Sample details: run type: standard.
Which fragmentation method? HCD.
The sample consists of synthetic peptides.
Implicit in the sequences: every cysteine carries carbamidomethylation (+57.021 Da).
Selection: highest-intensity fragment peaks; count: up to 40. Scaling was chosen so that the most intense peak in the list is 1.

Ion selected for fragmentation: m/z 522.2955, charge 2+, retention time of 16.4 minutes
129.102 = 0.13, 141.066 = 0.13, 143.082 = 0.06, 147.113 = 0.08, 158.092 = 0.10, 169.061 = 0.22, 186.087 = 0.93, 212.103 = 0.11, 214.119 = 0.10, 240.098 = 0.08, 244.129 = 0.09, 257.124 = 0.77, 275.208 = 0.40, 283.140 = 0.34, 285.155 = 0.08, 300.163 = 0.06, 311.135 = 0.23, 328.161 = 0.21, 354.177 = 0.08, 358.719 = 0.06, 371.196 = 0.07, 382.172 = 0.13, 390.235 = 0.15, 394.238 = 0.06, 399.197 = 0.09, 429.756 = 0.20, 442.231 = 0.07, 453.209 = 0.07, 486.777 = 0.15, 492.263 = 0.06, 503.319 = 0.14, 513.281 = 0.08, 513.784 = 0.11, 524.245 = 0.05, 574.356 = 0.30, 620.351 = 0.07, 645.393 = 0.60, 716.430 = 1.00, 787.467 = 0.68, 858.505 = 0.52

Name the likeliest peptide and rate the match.
1. ANAAAAALDKK (very high)

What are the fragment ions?
147.113 [y1] | 275.208 [y2] | 390.235 [y3] | 503.319 [y4] | 574.356 [y5] | 645.393 [y6] | 716.430 [y7] | 358.719 [y7++] | 787.467 [y8] | 394.238 [y8++] | 858.505 [y9] | 429.756 [y9++] | 486.777 [y10++] | 186.087 [b2] | 257.124 [b3] | 328.161 [b4] | 399.197 [b5] | 129.102 [y1-H2O] | 169.061 [b2-NH3] | 240.098 [b3-NH3] | 311.135 [b4-NH3] | 382.172 [b5-NH3] | 453.209 [b6-NH3] | 524.245 [b7-NH3] | 158.092 [a2] | 513.784 [precursor-NH3++] | 143.082 [int. AA] | 214.119 [int. AAA] | 244.129 [int. DK] | 285.155 [int. AAAA]

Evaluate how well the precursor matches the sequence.
The theoretical m/z is 522.2958, which gives an error of -0.6 ppm.